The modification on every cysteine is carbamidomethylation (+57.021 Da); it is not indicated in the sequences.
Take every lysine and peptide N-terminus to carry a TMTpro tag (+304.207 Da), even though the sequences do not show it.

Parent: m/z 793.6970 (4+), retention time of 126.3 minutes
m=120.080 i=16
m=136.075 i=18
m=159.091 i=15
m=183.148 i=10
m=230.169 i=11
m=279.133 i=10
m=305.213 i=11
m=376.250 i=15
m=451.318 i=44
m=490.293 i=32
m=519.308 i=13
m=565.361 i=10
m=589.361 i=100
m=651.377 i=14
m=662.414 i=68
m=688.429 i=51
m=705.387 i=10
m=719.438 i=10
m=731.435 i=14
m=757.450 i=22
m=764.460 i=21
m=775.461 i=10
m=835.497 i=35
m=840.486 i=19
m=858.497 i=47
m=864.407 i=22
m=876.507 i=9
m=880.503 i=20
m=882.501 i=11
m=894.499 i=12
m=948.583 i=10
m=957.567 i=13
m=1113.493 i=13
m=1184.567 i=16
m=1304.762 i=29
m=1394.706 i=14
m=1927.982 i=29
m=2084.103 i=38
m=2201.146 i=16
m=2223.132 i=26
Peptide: ANVVSTVLPYFDLVNQNVPIPNK + a sodium ion in place of a proton (+21.982 Da) (site open) [90%]
Protein match: DBH-like monooxygenase protein 1 (Moxd1, Q9CXI3)
Protein positions: 177-199
Neutral mass: 3170.759 Da
Peak labels:
- y1, 451.318
- y2, 565.361
- y3, 662.414
- y15, 2084.103
- b1, 376.250
- b2, 490.293
- b3, 589.361
- b4, 688.429
- b5, 775.461
- b6, 876.507
- b17, 2201.146
- b5-H2O, 757.450
- b6-H2O, 858.497
- b7-H2O, 957.567
- immonium F, 120.080
- immonium Y, 136.075
- whole tag, 305.213

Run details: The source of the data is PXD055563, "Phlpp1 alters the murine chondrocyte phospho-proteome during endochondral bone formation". Organism(s): Mus musculus. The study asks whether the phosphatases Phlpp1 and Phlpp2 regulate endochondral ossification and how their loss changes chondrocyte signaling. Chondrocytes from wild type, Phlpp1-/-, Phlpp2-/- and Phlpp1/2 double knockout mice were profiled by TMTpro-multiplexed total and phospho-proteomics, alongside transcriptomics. Peptides were generated by digestion with trypsin. These spectra were measured on Orbitrap Fusion Lumos.